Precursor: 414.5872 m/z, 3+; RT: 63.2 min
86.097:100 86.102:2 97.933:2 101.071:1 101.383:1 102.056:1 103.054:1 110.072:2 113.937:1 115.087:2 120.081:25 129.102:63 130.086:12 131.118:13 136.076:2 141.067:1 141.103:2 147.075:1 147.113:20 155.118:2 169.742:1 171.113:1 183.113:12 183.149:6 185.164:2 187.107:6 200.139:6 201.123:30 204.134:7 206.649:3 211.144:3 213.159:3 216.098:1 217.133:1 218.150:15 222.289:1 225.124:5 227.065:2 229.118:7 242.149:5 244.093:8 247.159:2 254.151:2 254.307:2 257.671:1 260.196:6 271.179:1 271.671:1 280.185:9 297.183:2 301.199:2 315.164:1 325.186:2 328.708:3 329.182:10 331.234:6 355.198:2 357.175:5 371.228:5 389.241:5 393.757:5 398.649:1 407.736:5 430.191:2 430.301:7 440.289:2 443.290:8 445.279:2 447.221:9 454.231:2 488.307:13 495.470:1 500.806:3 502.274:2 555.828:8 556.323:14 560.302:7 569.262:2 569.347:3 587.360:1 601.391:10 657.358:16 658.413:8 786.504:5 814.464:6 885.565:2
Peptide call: LQDVKDIVIAK (confidence 0.99)
PTMs: none
Formula: C56H100N14O17
Calculated monoisotopic mass: 1240.7391 Da
Share of listed intensity explained: 60%
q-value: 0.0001
From protein: Protein disulfide-isomerase (NEMVEDRAFT_v1g218982, A7SXD7)
Location: 408-418
Observed mass: 1240.740 Da
Order not fixed by the main ion series: L1-Q2, D6-I7
Explained peaks: 86.097 -> immonium L/I; 101.071 -> immonium Q; 129.102 -> y1-H2O; 130.086 -> y1-NH3; 147.113 -> y1; 185.164 -> int. IV-CO; 200.139 -> y2-H2O; 201.123 -> y2-NH3; 213.159 -> int. IV; 216.098 -> int. QD-CO; 218.150 -> y2; 225.124 -> b2-NH3; 229.118 -> int. DI; 242.149 -> b2; 244.093 -> int. QD; 329.182 -> a3; 331.234 -> y3; 357.175 -> b3; 393.757 -> y7(2+); 430.301 -> y4; 443.290 -> y8(2+); 500.806 -> y9(2+); 555.828 -> y10-H2O(2+); 556.323 -> y10-NH3(2+); 658.413 -> y6; 786.504 -> y7; 885.565 -> y8

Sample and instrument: Organism(s): Nematostella vectensis. The digest was prepared with trypsin. Fragmentation was carried out by HCD, with Q Exactive as the instrument.